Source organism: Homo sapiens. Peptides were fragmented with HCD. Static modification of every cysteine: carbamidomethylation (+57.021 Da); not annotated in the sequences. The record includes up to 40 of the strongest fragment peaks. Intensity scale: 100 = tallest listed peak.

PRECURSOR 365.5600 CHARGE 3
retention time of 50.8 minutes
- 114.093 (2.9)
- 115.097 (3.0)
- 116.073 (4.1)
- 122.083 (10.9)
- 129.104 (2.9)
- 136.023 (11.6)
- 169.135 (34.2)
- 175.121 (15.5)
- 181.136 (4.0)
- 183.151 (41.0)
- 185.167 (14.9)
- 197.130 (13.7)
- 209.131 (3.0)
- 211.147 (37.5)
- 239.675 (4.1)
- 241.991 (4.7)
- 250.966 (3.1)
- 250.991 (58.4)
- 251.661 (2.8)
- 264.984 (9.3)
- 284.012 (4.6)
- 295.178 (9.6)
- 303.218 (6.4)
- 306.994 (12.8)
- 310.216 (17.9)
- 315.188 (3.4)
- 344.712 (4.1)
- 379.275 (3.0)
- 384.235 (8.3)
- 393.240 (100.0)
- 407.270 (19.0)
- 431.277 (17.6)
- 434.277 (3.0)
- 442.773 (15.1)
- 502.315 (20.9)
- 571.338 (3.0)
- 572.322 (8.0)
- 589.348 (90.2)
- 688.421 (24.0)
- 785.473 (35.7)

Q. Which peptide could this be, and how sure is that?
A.
1. PLVPVSAQKR | 0.90

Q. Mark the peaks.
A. 169.14 is internal VP-CO, 175.12 is y1, 183.15 is a2, 197.13 is internal VP, 211.15 is b2, 251.66 is y4++, 295.18 is y5++, 303.22 is y2, 310.22 is b3, 344.71 is y6++, 379.28 is a4, 384.24 is y7-H2O++, 393.24 is y7++, 407.27 is b4, 431.28 is y3, 442.77 is y8++, 502.32 is y4, 571.34 is y5-H2O, 572.32 is y5-NH3, 589.35 is y5, 688.42 is y6, 785.47 is y7

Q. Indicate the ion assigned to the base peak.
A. The ion y7++ gives the peak at m/z 393.240; it corresponds to the last 7 residues (PVSAQKR), charge 2+.

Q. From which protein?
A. Mitochondrial import receptor subunit TOM34 (TOMM34, Q15785), residues 148 to 157.

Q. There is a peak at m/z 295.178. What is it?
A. That's y5++ at m/z 295.178, in other words the last 5 residues (SAQKR), charge 2+.

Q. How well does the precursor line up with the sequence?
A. Calculated m/z 365.5609 implies an error of -2.4 ppm.